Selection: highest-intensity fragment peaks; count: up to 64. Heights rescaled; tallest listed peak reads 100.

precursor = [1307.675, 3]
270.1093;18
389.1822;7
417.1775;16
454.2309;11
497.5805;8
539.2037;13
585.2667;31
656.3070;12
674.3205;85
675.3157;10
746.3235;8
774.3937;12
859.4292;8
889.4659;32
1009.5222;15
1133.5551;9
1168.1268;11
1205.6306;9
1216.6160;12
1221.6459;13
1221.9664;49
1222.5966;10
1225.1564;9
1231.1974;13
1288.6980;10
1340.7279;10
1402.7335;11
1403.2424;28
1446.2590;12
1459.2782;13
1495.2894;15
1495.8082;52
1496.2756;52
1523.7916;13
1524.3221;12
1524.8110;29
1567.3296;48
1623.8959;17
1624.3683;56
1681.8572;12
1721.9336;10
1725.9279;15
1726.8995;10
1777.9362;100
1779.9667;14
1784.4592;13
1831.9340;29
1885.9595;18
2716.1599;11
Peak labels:
y(16) 1777.9362
b(7) 674.3205
y(29)++ 1567.3296
y(16)++ 889.4659
b(29)++ 1524.8110
y(34)++ 1831.9340
y(26)++ iso1 1403.2424
internal-PDG 270.1093
internal-PDGF 417.1775
y(9) 1009.5222
y(32)++ 1725.9279
y(27)++ 1459.2782
y(28)++ 1523.7916
y(34)+++ 1221.6459
b(7)-H2O 656.3070
y(26)++ 1402.7335
internal-PDQL 454.2309
internal-PQY 389.1822
Peptide: ASVPDGFLSELTQQLAQATGKPPQYIAVHVVPDQLMA at M+1 [about even]; or ASVPDGFLSELTQQLAQ(deam)ATGKPPQYIAVHVVPDQLMA [less likely]; or ASVPDGFLSELTQQ(deam)LAQATGKPPQYIAVHVVPDQLMA [less likely]
Source protein: Macrophage migration inhibitory factor (MIF, P14174)
Position in protein: 13-49
Species: Homo sapiens
Measured neutral mass: 3920.003 Da (M+1 peak)

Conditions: The sample is from Homo sapiens. The sample: material: lung tissue; clinical group: lung adenocarcinoma tumor; method: nanoLC-MS/MS, Q Exactive Plus, data-dependent, label-free. MS2 fragmentation method: HCD.